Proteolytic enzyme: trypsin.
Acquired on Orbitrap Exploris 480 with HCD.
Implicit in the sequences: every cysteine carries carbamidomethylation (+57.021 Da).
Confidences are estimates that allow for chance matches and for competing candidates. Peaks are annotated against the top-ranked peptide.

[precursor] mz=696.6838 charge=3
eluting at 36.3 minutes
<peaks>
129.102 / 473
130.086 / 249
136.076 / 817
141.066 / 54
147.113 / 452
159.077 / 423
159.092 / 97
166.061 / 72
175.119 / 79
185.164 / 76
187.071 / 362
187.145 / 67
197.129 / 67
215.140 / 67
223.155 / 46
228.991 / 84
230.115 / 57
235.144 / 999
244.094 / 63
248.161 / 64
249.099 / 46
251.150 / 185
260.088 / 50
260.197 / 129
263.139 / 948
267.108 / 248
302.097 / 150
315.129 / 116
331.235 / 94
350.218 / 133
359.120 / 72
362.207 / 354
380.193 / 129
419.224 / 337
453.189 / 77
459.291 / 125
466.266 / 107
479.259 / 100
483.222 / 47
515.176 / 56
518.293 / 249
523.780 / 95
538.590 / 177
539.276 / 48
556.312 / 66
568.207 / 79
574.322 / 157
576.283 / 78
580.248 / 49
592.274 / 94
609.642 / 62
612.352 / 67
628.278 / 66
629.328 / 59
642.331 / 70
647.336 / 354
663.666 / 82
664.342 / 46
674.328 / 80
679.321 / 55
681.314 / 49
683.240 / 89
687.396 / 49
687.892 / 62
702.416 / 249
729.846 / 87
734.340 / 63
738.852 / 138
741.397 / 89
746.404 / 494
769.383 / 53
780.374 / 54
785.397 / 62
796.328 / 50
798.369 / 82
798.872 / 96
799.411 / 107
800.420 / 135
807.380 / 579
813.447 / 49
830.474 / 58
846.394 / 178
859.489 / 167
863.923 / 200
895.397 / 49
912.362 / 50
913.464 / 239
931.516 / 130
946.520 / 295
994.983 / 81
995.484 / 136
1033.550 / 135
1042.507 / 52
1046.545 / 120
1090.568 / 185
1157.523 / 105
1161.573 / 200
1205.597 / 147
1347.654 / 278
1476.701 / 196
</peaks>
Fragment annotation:
147.113 y1 +K
260.197 y2 +L
331.235 y3 +A
459.291 y4 +Q
574.322 y5 +D
702.416 y6 +K
830.474 y7 +Q
931.516 y8 +T
466.266 y8(2+)
1046.545 y9 +D
523.780 y9(2+)
1161.573 y10 +D
1347.654 y11 +W
674.328 y11(2+)
1476.701 y12 +E
738.852 y12(2+)
807.380 y13(2+) +H
863.923 y14(2+) +I
576.283 y14(3+)
913.464 y15(2+) +V
994.983 y16(2+) +Y
663.666 y16(3+)
263.139 b2 +VY
362.207 b3 +V
612.352 b5 +IH
741.397 b6 +E
1042.507 b8 +WD
1157.523 b9 +D
129.102 y1-H2O
130.086 y1-NH3
556.312 y5-H2O
813.447 y7-NH3
729.846 y12-H2O(2+)
798.369 y13-H2O(2+)
798.872 y13-NH3(2+)
235.144 a2
223.155 internal IH-CO
230.115 internal TQ
244.094 internal DQ
249.099 internal HE-H2O
251.150 internal IH
267.108 internal HE
315.129 internal DQA
350.218 internal VIH
380.193 internal IHE
453.189 internal HEW
479.259 internal VIHE
136.076 immonium Y
159.092 immonium W
995.484 y16(2+) 13C
Best match: VYVIHEWDDTQKDQALK (99%)
Mods: none; Formula: C94H142N24O30; Precursor error: -1.3 ppm; Intensity explained: 62%; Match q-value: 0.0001; Observed mass: 2087.030 Da